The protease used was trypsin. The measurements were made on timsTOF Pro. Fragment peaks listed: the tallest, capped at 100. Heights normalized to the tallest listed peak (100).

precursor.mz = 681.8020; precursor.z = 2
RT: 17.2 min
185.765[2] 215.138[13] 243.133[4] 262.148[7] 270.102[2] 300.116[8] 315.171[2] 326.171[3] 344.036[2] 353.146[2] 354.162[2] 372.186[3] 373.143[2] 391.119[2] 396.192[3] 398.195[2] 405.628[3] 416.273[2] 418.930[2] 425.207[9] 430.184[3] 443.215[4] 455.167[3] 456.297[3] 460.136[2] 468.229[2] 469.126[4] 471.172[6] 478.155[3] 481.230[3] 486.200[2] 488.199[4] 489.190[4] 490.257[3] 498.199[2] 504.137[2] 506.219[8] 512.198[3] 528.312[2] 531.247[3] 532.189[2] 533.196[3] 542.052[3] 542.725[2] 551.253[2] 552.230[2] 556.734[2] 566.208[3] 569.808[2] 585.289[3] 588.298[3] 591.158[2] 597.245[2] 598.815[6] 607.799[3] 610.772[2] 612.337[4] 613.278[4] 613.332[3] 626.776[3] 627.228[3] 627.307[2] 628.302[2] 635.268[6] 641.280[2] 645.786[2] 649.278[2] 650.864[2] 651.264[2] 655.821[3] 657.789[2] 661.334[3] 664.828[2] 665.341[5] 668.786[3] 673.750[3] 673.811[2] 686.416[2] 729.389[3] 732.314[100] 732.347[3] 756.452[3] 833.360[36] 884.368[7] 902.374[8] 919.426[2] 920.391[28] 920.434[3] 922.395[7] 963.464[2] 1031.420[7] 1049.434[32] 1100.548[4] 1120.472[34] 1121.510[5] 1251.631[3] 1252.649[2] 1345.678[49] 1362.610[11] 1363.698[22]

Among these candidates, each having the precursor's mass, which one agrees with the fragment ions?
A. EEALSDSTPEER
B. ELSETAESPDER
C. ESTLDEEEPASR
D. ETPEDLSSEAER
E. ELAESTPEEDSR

Candidate E.

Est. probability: 99%
Marked peaks:
a2 215.14
b2 243.13
y2 262.15
b4 443.22
internal PEED 471.17
y4-17 489.19
y4 506.22
y10-17(2+) 552.23
b6-18 613.28
y6 732.31
y7 833.36
y8-18 902.37
y8 920.39
y9-18 1031.42
y9 1049.43
y10 1120.47